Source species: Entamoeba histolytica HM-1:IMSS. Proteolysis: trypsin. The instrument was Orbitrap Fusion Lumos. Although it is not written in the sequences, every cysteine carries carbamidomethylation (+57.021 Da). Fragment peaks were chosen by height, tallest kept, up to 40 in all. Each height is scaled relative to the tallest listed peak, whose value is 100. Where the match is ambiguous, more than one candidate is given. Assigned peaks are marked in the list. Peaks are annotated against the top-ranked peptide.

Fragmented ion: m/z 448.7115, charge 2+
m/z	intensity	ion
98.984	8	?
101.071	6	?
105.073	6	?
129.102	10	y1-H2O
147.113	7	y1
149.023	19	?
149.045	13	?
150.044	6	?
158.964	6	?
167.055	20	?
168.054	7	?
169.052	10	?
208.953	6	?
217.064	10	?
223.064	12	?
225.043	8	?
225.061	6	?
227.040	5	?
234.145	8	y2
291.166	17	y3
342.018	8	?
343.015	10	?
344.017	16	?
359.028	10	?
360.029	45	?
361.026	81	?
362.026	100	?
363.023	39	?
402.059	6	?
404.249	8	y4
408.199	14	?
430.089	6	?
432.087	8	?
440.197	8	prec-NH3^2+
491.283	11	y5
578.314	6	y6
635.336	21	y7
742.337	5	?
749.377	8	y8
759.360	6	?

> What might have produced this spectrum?
M[Oxidation]NGSSLGSK
ID confidence: 99%

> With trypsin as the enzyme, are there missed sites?
No, none.